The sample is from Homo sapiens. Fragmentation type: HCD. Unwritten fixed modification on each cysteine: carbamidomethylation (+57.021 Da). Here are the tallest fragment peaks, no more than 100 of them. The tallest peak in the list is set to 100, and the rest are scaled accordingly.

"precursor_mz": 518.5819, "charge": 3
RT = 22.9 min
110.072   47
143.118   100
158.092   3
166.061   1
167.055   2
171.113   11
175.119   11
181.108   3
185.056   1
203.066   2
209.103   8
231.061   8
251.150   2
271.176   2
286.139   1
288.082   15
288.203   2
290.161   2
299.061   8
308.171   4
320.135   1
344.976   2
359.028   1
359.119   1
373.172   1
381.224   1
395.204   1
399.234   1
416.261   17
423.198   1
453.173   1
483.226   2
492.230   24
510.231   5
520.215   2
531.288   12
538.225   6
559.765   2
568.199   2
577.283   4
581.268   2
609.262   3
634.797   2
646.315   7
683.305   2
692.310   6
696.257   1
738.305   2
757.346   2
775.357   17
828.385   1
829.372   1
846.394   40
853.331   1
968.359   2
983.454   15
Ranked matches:
1. GIDDGLHAEDDQLR	fairly high, 90%
PTMs: none
Formula: C63H100N20O26
Calculated monoisotopic mass: 1552.7118 Da
Mass error: +7.8 ppm
Intensity explained: 89%
Organism: Homo sapiens
Measured neutral mass: 1552.724 Da
Residues the ladder does not order: G1-I2, G5-L6
Fragment ions: 110.072 (imm. H), 143.118 (a2), 158.092 (y1-NH3), 171.113 (b2), 175.119 (y1), 181.108 (internal-HA-CO), 203.066 (internal-DD-CO), 209.103 (internal-HA), 231.061 (internal-DD), 251.150 (internal-LH), 271.176 (y2-NH3), 286.139 (b3), 288.082 (internal-DDG), 288.203 (y2), 308.171 (internal-GLH), 359.119 (internal-DDQ), 399.234 (y3-NH3), 416.261 (y3), 423.198 (internal-DGLH), 453.173 (internal-HAED), 483.226 (y8-H2O^2+), 492.230 (y8^2+), 531.288 (y4), 577.283 (y10^2+), 634.797 (y11^2+), 646.315 (y5), 683.305 (y12-H2O^2+), 692.310 (y12^2+), 757.346 (y6-H2O), 775.357 (y6), 828.385 (y7-H2O), 829.372 (y7-NH3), 846.394 (y7), 983.454 (y8)